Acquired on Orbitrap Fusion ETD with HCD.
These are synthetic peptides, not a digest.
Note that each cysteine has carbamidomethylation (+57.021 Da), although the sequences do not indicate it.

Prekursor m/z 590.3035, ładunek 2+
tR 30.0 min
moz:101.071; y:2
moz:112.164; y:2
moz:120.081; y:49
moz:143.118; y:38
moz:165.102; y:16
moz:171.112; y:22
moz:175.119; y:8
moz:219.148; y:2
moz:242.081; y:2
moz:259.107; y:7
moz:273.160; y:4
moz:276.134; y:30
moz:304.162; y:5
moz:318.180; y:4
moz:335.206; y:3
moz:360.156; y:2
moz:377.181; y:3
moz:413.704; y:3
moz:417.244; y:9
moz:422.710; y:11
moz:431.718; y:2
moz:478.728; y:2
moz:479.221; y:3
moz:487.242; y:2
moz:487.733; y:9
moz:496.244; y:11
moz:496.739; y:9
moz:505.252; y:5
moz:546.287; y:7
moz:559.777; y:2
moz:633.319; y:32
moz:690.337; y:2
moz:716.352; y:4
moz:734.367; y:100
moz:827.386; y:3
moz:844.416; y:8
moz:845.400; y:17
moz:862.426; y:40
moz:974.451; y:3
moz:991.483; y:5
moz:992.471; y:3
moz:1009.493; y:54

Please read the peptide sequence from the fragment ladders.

The 2+ precursor ion, m/z 590.3035, has neutral mass 1178.592 Da.

y ions: C-terminus first, starting mass water plus a proton (19.018):
y1 175.119: +156.101 = R
y2 304.162: +129.043 = E
y3 417.244: +113.082 = L/I
y4 546.287: +129.043 = E
y5 633.319: +87.032 = S
y6 734.367: +101.048 = T
y7 862.426: +128.059 = Q
y8 1009.493: +147.067 = F
Spacing between the final y ion and MH+: 170.11 = a gap that may be A + V, or G + L/I (this step gives no order)

b series, read from the N-terminus, beginning at a proton (1.007):
b2 171.112: +170.105 = a gap that may be A + V, or G + L/I (this step gives no order)
b3 318.180: +147.068 = F

Combined: [170.105 Da]FQTSELER. These steps give only the mass of each gap. I and L are not distinguished.

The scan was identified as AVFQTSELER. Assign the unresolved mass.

Gap 170.105 -> AV (170.106)
Peptide mass: 1178.593 Da (calculated).

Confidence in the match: 99%
Assigned peaks:
- Imm-Q, 101.071
- Imm-F, 120.081
- a2, 143.118
- b2, 171.112
- y1, 175.119
- int(FQ), 276.134
- y2, 304.162
- b3, 318.180
- int(FQT), 377.181
- y3, 417.244
- y7-H2O 2+, 422.710
- y7 2+, 431.718
- y8-H2O 2+, 496.244
- y8-NH3 2+, 496.739
- y8 2+, 505.252
- y4, 546.287
- y5, 633.319
- y6-H2O, 716.352
- y6, 734.367
- y7-H2O, 844.416
- y7-NH3, 845.400
- y7, 862.426
- y8-H2O, 991.483
- y8-NH3, 992.471
- y8, 1009.493